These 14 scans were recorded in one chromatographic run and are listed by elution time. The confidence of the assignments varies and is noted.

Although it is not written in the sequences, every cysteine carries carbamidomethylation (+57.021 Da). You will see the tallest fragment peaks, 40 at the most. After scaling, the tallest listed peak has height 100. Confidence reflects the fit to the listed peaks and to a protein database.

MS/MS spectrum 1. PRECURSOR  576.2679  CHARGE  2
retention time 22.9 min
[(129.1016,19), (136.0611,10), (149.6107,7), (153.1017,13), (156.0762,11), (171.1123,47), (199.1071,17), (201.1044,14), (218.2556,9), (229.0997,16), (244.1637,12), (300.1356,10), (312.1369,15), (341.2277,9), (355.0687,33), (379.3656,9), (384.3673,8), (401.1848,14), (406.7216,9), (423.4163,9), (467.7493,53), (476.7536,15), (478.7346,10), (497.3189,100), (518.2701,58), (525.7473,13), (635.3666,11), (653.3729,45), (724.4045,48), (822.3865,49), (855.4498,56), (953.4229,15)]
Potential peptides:
- TPMASS[+79.9663]PRPK, 98%
Modified residues: phosphorylation on S6
Protein's organism: Homo sapiens
Interpreted peaks:
y2	244.1637
y4	497.3189
y7	822.3865
y8	953.4229
y9 2+	525.7473
b2	199.1071
b4	401.1848
y1-H2O	129.1016
y6-H3PO4	653.3729
y7-H3PO4	724.4045
y8-H3PO4	855.4498
y9-H3PO4 2+	476.7536
b3-H2O	312.1369
a2	171.1123
internal PM-CO	201.1044
internal PM	229.0997
internal PMA	300.1356

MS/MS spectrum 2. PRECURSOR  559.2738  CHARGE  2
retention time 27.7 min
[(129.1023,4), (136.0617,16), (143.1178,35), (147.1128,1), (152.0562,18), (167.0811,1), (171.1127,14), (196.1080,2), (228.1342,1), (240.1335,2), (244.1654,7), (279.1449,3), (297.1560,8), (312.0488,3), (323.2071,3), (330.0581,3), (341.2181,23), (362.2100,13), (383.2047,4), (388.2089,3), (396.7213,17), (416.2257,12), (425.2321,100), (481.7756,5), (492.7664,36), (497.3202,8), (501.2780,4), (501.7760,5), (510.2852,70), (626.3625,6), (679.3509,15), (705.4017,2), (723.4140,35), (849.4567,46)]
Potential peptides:
- GLGS[+79.9663]PERPPK, 99%
Modified residues: phosphorylation on S4
Protein's organism: Homo sapiens
Interpreted peaks:
y1	147.1128
y2	244.1654
y3	341.2181
y4	497.3202
y5	626.3625
y6	723.4140
y6 2+	362.2100
b2	171.1127
b3	228.1342
y1-H2O	129.1023
y3-H2O	323.2071
y6-H2O	705.4017
y7-H3PO4 2+	396.7213
y8-H3PO4	849.4567
y8-H3PO4 2+	425.2321
y9-H3PO4 2+	481.7756
b4-H3PO4	297.1560
b7-H3PO4	679.3509
a2	143.1178
prec-H3PO4 2+	510.2852
internal PER	383.2047

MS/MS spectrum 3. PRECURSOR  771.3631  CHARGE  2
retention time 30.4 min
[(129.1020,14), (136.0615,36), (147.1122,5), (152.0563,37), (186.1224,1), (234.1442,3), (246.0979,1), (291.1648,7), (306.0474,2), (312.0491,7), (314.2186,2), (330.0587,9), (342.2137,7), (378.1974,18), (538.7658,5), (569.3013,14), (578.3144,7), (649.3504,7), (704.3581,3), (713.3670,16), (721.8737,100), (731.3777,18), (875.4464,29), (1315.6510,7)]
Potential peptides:
- KGGVTGS[+79.9663]PEASISGSK, 85%
- KGGVT[+79.9663]GSPEASISGSK, 15%
The peaks do not settle the modification site.
Modified residues: phosphorylation on S7
Protein's organism: Homo sapiens
Interpreted peaks, taking the likeliest candidate:
y1	147.1122
y2	234.1442
y3	291.1648
y4	378.1974
y6	578.3144
y7	649.3504
y9	875.4464
b2	186.1224
b4	342.2137
y1-H2O	129.1020
y15-H3PO4	1315.6510
b7-H3PO4	569.3013
a4	314.2186

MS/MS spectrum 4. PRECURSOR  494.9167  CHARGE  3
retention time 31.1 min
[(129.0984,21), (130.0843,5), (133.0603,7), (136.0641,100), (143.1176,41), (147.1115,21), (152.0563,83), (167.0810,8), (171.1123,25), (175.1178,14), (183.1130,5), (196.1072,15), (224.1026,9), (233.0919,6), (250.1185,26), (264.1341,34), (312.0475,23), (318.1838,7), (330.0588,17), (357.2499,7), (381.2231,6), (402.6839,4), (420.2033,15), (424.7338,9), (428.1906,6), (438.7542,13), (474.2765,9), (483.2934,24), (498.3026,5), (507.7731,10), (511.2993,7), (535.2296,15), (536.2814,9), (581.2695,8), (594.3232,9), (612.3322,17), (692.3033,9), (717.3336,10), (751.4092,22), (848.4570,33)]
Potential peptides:
- AVVTS[+79.9663]PPPTTAPHK, 75%
Interpreted peaks:
y1	147.1115
y3	381.2231
y7	751.4092
y8	848.4570
y8 2+	424.7338
b2	171.1123
y1-NH3	130.0843
y5-NH3	536.2814
y10-H3PO4 2+	507.7731
a2	143.1176

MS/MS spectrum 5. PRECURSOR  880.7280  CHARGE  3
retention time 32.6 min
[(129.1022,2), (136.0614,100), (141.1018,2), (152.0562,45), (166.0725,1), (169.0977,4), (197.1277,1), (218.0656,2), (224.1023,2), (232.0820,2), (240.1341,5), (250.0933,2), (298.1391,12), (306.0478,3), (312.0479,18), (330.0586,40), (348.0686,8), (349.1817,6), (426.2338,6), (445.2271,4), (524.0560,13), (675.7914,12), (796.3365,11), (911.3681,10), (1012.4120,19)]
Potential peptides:
- PAEKPAETPVATS[+79.9663]PTATDSTSGDSSR, 70%
- PAEKPAET[+79.9663]PVATSPTATDSTSGDSSR, 10%
The peaks do not settle the modification site.
Interpreted peaks, taking the likeliest candidate:
y3	349.1817
y8	796.3365
y9	911.3681
y10	1012.4120
b2	169.0977
b3	298.1391
b4	426.2338
y14-H3PO4 2+	675.7914
a2	141.1018

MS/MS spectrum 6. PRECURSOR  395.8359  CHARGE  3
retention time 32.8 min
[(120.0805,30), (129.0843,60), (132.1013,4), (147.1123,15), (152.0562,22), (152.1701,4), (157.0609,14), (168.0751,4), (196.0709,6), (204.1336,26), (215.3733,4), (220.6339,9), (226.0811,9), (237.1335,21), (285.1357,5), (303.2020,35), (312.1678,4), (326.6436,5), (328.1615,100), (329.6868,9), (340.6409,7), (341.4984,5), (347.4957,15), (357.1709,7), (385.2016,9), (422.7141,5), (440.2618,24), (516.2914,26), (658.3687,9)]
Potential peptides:
- S[+79.9663]SSGEAFHVGK, 50%
- SS[+79.9663]SGEAFHVGK, 45%
- SSS[+79.9663]GEAFHVGK, 5%
The peaks do not settle the modification site.
Protein's organism: Bos taurus
Interpreted peaks, taking the likeliest candidate:
y1	147.1123
y2	204.1336
y3	303.2020
y4	440.2618
y4 2+	220.6339
y6	658.3687
y6 2+	329.6868
y8 2+	422.7141
y7-H2O 2+	385.2016
b2-H3PO4	157.0609
imm F	120.0805

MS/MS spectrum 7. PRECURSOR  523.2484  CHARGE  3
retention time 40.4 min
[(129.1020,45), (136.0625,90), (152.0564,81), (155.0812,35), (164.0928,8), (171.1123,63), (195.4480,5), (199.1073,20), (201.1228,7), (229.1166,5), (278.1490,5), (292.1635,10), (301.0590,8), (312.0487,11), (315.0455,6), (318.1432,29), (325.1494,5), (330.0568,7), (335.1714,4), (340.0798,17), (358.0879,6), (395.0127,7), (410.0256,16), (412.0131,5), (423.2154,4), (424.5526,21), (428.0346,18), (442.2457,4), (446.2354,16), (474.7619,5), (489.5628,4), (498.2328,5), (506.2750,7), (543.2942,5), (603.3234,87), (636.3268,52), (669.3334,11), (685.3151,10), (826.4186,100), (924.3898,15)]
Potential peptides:
- TPPGYKPGS[+79.9663]PPSFR, 85%
Modified residues: phosphorylation on S9
Protein's organism: Homo sapiens
Interpreted peaks:
y4	506.2750
y5	603.3234
y8	924.3898
y12 2+	685.3151
y13 3+	489.5628
b2	199.1073
y8-H3PO4	826.4186
y12-H3PO4 2+	636.3268
b3-H2O	278.1490
b4-H2O	335.1714
b5-H2O	498.2328
a2	171.1123
internal PG	155.0812
internal YK	292.1635
internal PGY	318.1432
internal PGYK	446.2354
internal PPGYK	543.2942

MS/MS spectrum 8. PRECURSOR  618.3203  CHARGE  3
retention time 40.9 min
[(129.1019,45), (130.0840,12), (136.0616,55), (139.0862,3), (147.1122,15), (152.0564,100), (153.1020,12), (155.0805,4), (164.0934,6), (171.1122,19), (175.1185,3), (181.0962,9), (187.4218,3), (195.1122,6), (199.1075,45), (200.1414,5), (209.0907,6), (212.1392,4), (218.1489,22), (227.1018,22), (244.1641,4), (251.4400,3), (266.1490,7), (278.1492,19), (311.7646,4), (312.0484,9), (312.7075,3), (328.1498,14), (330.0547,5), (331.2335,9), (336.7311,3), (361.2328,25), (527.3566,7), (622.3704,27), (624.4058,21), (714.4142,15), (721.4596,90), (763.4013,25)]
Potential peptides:
- TPEPSS[+79.9663]PVKEPPPVLAK, 95%
Modified residues: phosphorylation on S6
Protein's organism: Homo sapiens
Interpreted peaks:
y1	147.1122
y2	218.1489
y3	331.2335
y5	527.3566
y6	624.4058
y6 2+	312.7075
y7	721.4596
y7 2+	361.2328
y14 2+	763.4013
b2	199.1075
b3	328.1498
y1-H2O	129.1019
y1-NH3	130.0840
y12-H3PO4 2+	622.3704
y14-H3PO4 2+	714.4142
b2-H2O	181.0962
a2	171.1122
internal PP	195.1122
internal PE-H2O	209.0907
internal PE	227.1018

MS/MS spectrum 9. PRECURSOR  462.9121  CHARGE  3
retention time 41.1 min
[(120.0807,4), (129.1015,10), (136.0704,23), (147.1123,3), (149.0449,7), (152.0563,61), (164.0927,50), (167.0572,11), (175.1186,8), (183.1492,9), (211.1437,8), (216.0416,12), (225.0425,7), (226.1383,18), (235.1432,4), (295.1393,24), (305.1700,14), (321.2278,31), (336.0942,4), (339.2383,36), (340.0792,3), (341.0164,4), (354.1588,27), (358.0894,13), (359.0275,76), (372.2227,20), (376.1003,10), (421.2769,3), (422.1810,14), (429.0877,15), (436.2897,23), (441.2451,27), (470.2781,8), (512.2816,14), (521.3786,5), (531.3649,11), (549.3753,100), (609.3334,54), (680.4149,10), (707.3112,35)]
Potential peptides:
- KPIPIMPAS[+79.9663]PQK, 99%
Modified residues: phosphorylation on S9
Protein's organism: Homo sapiens
Interpreted peaks:
y1	147.1123
y3	372.2227
y6	707.3112
y6 2+	354.1588
b3	339.2383
b4	436.2897
b5	549.3753
b6	680.4149
y1-H2O	129.1015
y4-H3PO4	441.2451
y5-H3PO4	512.2816
y6-H3PO4	609.3334
y6-H3PO4 2+	305.1700
b3-H2O	321.2278
b5-H2O	531.3649
a5	521.3786
internal PI-CO	183.1492
internal PI	211.1437
internal PAS[+79.9663]	336.0942
internal PIPI	421.2769

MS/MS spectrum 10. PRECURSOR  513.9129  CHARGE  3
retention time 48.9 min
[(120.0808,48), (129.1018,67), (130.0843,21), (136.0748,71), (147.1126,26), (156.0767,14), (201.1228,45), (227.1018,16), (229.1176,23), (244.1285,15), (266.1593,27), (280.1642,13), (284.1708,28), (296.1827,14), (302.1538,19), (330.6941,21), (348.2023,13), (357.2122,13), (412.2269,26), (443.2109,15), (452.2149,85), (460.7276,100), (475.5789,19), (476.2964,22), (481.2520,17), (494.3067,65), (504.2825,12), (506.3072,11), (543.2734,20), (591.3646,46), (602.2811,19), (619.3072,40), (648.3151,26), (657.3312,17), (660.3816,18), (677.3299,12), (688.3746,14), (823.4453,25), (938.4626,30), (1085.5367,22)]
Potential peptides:
- KDLFDYS[+79.9663]PPLHK, 99%
Modified residues: phosphorylation on S7
Protein's organism: Homo sapiens
Interpreted peaks:
y1	147.1126
y2	284.1708
y4	494.3067
y5	591.3646
y5 2+	296.1827
b2	244.1285
b3	357.2122
b4	504.2825
b5	619.3072
y1-H2O	129.1018
y1-NH3	130.0843
y2-H2O	266.1593
y4-H2O	476.2964
y6-H3PO4	660.3816
y6-H3PO4 2+	330.6941
y7-H3PO4	823.4453
y7-H3PO4 2+	412.2269
y8-H3PO4	938.4626
y9-H3PO4	1085.5367
y9-H3PO4 2+	543.2734
y11-H3PO4 2+	657.3312
b2-NH3	227.1018
b5-NH3	602.2811
prec-H3PO4 3+	481.2520
internal DL-CO	201.1228
internal DL	229.1176
internal PLH	348.2023
imm F	120.0808
imm Y	136.0748

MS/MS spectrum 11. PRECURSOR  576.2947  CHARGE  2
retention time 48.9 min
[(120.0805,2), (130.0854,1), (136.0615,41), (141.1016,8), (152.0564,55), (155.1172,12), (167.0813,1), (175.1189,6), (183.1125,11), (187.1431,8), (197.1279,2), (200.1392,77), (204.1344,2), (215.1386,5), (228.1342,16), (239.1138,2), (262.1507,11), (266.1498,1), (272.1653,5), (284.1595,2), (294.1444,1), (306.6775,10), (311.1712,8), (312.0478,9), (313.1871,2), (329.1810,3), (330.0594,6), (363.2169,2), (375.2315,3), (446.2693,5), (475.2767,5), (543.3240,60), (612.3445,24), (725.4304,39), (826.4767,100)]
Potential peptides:
- NITLS[+79.9663]PAISR, 99%
Modified residues: phosphorylation on S5
Protein's organism: Homo sapiens
Interpreted peaks:
y1	175.1189
y2	262.1507
y3	375.2315
y4	446.2693
y5	543.3240
y5 2+	272.1653
b2	228.1342
b3	329.1810
y6-H3PO4	612.3445
y6-H3PO4 2+	306.6775
y7-H3PO4	725.4304
y7-H3PO4 2+	363.2169
y8-H3PO4	826.4767
b3-H2O	311.1712
a2	200.1392
internal IT-CO	187.1431
internal IT-H2O	197.1279
internal IT	215.1386

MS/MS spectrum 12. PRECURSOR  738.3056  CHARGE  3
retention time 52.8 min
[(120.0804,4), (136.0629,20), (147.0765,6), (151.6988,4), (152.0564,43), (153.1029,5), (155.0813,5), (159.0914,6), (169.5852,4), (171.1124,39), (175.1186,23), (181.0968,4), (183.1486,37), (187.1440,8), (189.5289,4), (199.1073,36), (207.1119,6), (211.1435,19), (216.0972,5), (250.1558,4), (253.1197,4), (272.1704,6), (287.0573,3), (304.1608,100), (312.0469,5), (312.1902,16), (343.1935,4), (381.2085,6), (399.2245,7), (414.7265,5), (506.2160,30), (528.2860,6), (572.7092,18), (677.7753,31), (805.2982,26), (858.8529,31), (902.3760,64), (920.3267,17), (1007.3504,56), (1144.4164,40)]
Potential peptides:
- TPLSFTNPLHSDDS[+79.9663]DSDER, 90%
Modified residues: phosphorylation on S14
Protein's organism: Homo sapiens
Interpreted peaks:
y1	175.1186
y2	304.1608
y4	506.2160
b2	199.1073
b3	312.1902
b4	399.2245
y7-H3PO4	805.2982
y8-H3PO4	920.3267
y9-H3PO4	1007.3504
y10-H3PO4	1144.4164
y10-H3PO4 2+	572.7092
y12-H3PO4 2+	677.7753
y15-H3PO4 2+	858.8529
y16-H3PO4 2+	902.3760
b2-H2O	181.0968
b4-H2O	381.2085
b5-H2O	528.2860
a2	171.1124
internal PL-CO	183.1486
internal PL	211.1435
internal TN	216.0972
imm F	120.0804

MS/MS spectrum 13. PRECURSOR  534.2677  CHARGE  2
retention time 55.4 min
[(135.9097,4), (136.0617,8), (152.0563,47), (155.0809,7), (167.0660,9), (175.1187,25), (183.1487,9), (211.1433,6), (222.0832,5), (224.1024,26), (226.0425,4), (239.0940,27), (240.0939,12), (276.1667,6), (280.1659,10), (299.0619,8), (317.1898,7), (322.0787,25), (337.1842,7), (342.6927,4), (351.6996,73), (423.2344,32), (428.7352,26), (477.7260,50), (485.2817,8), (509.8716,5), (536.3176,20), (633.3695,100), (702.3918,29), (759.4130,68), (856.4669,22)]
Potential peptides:
- LPGS[+79.9663]PLFTR, 99%
Modified residues: phosphorylation on S4
Protein's organism: Homo sapiens
Interpreted peaks:
y1	175.1187
y2	276.1667
y3	423.2344
y4	536.3176
y5	633.3695
y5 2+	317.1898
y8 2+	477.7260
b2	211.1433
y6-H3PO4	702.3918
y6-H3PO4 2+	351.6996
y7-H3PO4	759.4130
y8-H3PO4	856.4669
y8-H3PO4 2+	428.7352
b4-H3PO4	337.1842
a2	183.1487
prec-H3PO4 2+	485.2817
internal PG	155.0809
internal PGS[+79.9663]	322.0787

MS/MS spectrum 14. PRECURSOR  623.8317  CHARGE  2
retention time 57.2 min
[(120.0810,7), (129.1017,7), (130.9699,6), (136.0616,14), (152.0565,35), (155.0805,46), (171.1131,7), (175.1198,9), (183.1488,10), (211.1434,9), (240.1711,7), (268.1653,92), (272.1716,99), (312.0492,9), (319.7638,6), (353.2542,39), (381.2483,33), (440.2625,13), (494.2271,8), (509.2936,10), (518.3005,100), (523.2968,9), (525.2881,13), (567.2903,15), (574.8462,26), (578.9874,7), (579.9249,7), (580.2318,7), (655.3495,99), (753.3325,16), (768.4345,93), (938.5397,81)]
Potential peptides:
- LPGLLSQVS[+79.9663]PR, 98%
Modified residues: phosphorylation on S9
Protein's organism: Homo sapiens
Interpreted peaks:
y1	175.1198
y2	272.1716
y6	753.3325
y10 2+	567.2903
b2	211.1434
b3	268.1653
b4	381.2483
y4-H3PO4	440.2625
y6-H3PO4	655.3495
y7-H3PO4	768.4345
y9-H3PO4	938.5397
y10-H3PO4 2+	518.3005
a2	183.1488
a3	240.1711
a4	353.2542
prec-H3PO4 2+	574.8462
internal PG	155.0805
internal GL	171.1131

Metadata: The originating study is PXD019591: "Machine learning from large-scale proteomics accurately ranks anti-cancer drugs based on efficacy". The sample was obtained from Homo sapiens. Conditions of this sample: material: cancer cell line. The peptides come from proteins digested with trypsin. MS instrument: Q Exactive Plus.